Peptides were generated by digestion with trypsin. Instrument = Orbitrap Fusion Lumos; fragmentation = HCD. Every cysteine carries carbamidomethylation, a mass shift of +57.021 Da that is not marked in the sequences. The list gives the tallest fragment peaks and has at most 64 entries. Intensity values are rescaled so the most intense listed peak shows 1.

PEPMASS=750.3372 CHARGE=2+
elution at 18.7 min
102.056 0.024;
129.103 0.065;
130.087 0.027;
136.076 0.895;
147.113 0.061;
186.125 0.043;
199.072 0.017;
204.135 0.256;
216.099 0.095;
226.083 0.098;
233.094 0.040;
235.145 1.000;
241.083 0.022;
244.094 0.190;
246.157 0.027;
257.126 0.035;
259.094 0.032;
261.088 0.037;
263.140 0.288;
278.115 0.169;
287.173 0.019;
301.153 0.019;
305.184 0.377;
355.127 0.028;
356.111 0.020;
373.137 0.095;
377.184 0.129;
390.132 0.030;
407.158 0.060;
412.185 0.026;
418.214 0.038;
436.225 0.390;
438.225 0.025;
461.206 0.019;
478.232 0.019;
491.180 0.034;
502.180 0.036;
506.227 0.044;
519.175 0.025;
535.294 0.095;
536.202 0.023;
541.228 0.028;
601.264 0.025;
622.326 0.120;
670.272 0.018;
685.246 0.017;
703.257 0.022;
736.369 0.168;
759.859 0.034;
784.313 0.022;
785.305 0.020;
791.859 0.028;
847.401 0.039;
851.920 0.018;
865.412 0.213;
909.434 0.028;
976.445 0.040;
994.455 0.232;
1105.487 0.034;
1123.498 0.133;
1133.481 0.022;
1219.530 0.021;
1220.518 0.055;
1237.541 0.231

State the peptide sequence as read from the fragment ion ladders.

Precursor m/z = 750.3372, charge = 2+, neutral mass = 1498.660 Da.

y ladder, starting at 19.018 for water plus a proton, read from the C-terminus:
y1 147.113: +128.095 = K
y2 204.135: +57.022 = G
y3 305.184: +101.049 = T
y4 436.225: +131.041 = M
y5 535.294: +99.069 = V
y6 622.326: +87.032 = S
y7 736.369: +114.043 = N
y8 865.412: +129.043 = E
y9 994.455: +129.043 = E
y10 1123.498: +129.043 = E
y11 1237.541: +114.043 = N
Last y -> MH+ (whole peptide): 262.13 = a gap that may be V + Y (this step gives no order)

b ladder (N-terminus first), start = proton (1.007):
b2 263.140: +262.133 = a gap that may be V + Y (this step gives no order)
b3 377.184: +114.044 = N
b4 506.227: +129.043 = E

What the steps support is (262.133 Da)NEEENSVMTGK; they leave the rest open.

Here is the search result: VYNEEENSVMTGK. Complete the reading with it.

Gap 262.133 -> VY (262.132)
Calculated mass 1498.661 Da; observed 1498.660 Da.

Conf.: very high, 99%
Ion assignments:
- 102.056: immonium E
- 129.103: y(1)-H2O
- 130.087: y(1)-NH3
- 136.076: immonium Y
- 147.113: y(1)
- 186.125: y(2)-H2O
- 204.135: y(2)
- 216.099: int. NE-CO
- 226.083: int. NE-H2O
- 235.145: a(2)
- 241.083: int. EE-H2O
- 244.094: int. NE
- 259.094: int. EE
- 263.140: b(2)
- 278.115: int. YN
- 287.173: y(3)-H2O
- 301.153: int. NSV
- 305.184: y(3)
- 355.127: int. NEE-H2O
- 373.137: int. NEE
- 377.184: b(3)
- 407.158: int. YNE
- 418.214: y(4)-H2O
- 436.225: y(4)
- 478.232: a(4)
- 502.180: int. NEEE
- 506.227: b(4)
- 535.294: y(5)
- 536.202: int. YNEE
- 622.326: y(6)
- 736.369: y(7)
- 847.401: y(8)-H2O
- 865.412: y(8)
- 976.445: y(9)-H2O
- 994.455: y(9)
- 1105.487: y(10)-H2O
- 1123.498: y(10)
- 1219.530: y(11)-H2O
- 1220.518: y(11)-NH3
- 1237.541: y(11)